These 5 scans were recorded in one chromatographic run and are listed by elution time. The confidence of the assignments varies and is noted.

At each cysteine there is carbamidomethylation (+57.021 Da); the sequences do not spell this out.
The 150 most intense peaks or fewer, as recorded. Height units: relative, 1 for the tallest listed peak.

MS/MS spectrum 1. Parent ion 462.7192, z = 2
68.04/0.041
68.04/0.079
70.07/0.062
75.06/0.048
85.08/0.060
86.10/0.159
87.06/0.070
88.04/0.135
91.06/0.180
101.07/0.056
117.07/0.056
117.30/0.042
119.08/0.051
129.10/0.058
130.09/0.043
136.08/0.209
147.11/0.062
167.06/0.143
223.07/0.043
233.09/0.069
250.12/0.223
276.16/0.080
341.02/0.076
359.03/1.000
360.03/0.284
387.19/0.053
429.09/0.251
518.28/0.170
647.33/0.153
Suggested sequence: NYELEEK, 0.85; something unlisted, 0.15
From protein: Radial spoke head protein 9 homolog (RSP9, Q27YU5) | Order taken from the database: N1-Y2, L4-E5
Ion assignments: 147.11 y(1), 276.16 y(2), 518.28 y(4), 647.33 y(5), 129.10 y(1)-H2O, 130.09 y(1)-NH3, 387.19 y(3)-H2O, 87.06 a(1), 250.12 a(2), 86.10 immonium L/I, 136.08 immonium Y

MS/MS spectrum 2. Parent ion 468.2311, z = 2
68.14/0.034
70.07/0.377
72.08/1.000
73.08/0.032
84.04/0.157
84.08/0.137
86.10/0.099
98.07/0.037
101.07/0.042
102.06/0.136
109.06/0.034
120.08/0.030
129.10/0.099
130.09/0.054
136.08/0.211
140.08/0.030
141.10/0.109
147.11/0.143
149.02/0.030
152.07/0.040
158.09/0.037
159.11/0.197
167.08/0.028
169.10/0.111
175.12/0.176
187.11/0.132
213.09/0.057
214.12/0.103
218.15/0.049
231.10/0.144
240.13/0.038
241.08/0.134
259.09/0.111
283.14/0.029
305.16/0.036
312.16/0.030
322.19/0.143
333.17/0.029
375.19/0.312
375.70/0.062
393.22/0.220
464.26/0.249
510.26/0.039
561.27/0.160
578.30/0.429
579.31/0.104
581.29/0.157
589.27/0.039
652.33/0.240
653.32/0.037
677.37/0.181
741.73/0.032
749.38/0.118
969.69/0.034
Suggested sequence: no confident match

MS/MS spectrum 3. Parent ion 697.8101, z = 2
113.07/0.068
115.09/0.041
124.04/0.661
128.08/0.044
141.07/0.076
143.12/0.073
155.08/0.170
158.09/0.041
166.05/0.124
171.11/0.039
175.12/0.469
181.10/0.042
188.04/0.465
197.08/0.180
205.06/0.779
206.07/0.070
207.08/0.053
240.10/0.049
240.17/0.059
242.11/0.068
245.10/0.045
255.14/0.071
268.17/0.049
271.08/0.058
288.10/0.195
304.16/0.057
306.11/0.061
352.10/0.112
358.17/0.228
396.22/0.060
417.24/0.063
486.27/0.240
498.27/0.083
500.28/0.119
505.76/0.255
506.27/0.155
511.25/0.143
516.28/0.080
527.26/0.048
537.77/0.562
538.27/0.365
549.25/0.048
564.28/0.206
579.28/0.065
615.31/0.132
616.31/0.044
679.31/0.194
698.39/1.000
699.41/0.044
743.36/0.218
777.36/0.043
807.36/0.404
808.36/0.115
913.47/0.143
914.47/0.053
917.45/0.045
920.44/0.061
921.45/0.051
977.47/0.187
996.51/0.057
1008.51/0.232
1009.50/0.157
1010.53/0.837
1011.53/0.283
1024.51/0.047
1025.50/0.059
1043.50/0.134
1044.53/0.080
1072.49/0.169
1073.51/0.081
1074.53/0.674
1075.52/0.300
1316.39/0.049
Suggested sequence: unidentified

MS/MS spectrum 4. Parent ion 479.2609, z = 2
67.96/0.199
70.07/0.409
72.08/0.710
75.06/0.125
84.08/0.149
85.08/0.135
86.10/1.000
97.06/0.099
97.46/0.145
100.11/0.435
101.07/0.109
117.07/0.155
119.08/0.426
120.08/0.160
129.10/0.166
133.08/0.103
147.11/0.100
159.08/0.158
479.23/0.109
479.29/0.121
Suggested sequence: no reliable match

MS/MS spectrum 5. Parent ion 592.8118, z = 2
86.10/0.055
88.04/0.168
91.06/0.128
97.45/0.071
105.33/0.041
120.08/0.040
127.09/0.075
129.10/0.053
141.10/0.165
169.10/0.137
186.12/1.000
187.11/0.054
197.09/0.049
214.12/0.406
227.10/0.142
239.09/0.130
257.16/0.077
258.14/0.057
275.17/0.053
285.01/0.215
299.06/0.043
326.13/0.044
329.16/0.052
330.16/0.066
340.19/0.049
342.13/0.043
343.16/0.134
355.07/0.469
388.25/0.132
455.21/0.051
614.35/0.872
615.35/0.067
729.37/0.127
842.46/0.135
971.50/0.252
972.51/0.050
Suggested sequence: no peptide assigned

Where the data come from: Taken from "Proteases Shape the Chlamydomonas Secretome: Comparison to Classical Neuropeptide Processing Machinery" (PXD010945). Sample: Chlamydomonas reinhardtii. Experimental condition: material: soluble secretome of mating gametes; extract: SDS-PAGE gel slice, tryptic digest. The digest was prepared with trypsin. Data were collected on Orbitrap Fusion.